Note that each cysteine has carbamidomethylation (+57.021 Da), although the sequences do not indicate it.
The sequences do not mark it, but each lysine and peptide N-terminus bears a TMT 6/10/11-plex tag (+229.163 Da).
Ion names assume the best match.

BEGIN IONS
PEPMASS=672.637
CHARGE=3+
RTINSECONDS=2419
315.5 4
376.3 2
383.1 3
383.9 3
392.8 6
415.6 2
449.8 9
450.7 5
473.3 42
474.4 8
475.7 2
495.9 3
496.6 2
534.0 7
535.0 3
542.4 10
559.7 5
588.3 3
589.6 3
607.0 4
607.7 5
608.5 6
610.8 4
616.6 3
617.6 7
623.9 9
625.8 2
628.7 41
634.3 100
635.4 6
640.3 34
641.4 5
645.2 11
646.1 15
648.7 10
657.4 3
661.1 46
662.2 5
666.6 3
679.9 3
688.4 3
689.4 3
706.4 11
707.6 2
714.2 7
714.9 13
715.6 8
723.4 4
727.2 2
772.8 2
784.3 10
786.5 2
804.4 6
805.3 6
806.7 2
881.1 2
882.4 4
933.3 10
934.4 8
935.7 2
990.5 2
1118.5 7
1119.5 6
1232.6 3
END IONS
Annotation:
m/z 376.3: y1
m/z 473.3: y2
m/z 784.3: y5
m/z 449.8: y6(2+)
m/z 607.0: y9(2+)
m/z 714.9: y11(2+)
m/z 588.3: b4
m/z 804.4: b6
m/z 933.3: b7
m/z 990.5: b8
m/z 495.9: b8(2+)
m/z 1118.5: b9
m/z 559.7: b9(2+)
m/z 1232.6: b10
m/z 645.2: b11(2+)
m/z 723.4: b13-98(2+)
m/z 542.4: y3-98 or y8(2+)
m/z 474.4: y2 13C
m/z 934.4: b7 13C
Top hit: GDDASEEGQNGSS[+79.9663]PK
Estimated probability: 95%
Matched intensity: 28%
Species: Mus musculus
Observed mass: 2014.889 Da

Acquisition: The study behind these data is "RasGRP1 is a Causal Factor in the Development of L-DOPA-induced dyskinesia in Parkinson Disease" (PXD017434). The sample was taken from Mus musculus. Conditions of this sample: material: striatum; treatment: L-DOPA; extract: phosphopeptide enrichment (Fe-NTA). Proteolysis: trypsin. MS/MS on Orbitrap Fusion, fragmentation by CID. Fragment masses are of low resolution, good to about 0.5 m/z.